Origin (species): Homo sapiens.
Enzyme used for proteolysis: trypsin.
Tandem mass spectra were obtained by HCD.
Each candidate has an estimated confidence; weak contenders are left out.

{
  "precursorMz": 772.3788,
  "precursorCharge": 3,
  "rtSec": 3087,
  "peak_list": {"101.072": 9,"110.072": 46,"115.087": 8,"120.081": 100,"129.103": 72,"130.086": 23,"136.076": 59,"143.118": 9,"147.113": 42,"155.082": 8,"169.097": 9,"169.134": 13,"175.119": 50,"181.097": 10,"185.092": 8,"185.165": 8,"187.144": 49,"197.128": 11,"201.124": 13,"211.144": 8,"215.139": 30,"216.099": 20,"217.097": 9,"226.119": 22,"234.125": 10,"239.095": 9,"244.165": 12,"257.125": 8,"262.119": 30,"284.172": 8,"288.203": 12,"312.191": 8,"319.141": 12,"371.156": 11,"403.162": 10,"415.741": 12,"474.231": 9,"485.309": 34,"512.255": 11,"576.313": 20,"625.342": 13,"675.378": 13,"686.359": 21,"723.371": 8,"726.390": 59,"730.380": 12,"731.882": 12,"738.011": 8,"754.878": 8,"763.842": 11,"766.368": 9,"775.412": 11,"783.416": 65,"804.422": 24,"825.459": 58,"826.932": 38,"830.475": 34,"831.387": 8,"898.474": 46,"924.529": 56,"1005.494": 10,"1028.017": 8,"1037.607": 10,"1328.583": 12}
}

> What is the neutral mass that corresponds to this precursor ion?
2314.115 Da, where the mass equals 3 times (m/z − 1.00728).

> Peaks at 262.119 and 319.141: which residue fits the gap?
gap=57.022; residue=glycine (G); residue mass=57.021

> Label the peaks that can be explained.
y1+ (147.11), y2+ (284.17), y4+ (512.26), y5+ (625.34), y6+ (726.39), y7+ (825.46), y8+ (924.53), y9+ (1037.61), y15++ (783.42), y16++ (826.93), b2+ (262.12), b3+ (319.14), y1-H2O+ (129.10), y1-NH3+ (130.09), a2+ (234.13), precursor-H2O+++ (766.37), internal PG (155.08), internal SP (185.09), internal TI-CO (187.14), internal TI-H2O (197.13), internal VT (201.12), internal TI (215.14), internal SQ (216.10), internal SPGE (371.16), imm. Q (101.07), imm. H (110.07), imm. F (120.08)

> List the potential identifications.
#1 FNGESQSPGESGTIVVTLNNHK (firm)

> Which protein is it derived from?
Sentrin-specific protease 5 (SENP5, Q96HI0), residues 170 to 191.